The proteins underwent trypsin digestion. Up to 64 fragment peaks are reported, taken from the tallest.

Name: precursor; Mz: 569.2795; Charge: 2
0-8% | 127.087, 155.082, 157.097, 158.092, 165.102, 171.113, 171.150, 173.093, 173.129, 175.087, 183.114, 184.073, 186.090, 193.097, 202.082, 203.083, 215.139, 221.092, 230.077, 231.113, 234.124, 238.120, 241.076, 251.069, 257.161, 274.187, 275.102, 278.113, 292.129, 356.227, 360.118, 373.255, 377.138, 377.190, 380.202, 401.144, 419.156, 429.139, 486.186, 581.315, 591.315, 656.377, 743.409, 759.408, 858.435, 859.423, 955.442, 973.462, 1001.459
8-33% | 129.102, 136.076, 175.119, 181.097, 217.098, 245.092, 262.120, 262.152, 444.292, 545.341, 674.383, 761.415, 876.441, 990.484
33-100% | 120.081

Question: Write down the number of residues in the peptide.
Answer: Number of residues: 10.

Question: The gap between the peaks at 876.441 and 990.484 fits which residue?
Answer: Observed difference: 114.043. Matching residue: asparagine (N). Residue mass: 114.043.

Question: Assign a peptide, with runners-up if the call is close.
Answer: FNDSETAVVR, 99%

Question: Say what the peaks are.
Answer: 120.081 immonium F | 155.082 internal-TA-H2O | 158.092 y1-NH3 | 171.113 internal-AV | 173.093 internal-TA | 175.119 y1 | 202.082 internal-ND-CO | 230.077 internal-ND | 234.124 a2 | 245.092 b2-NH3 | 257.161 y2-NH3 | 262.120 b2 | 274.187 y2 | 356.227 y3-NH3 | 360.118 b3-NH3 | 373.255 y3 | 444.292 y4 | 545.341 y5 | 656.377 y6-H2O | 674.383 y6 | 743.409 y7-H2O | 761.415 y7 | 858.435 y8-H2O | 859.423 y8-NH3 | 876.441 y8 | 973.462 y9-NH3 | 990.484 y9

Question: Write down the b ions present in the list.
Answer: b2.

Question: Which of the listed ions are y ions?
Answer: y1, y2, y3, y4, y5, y6, y7, y8 and y9.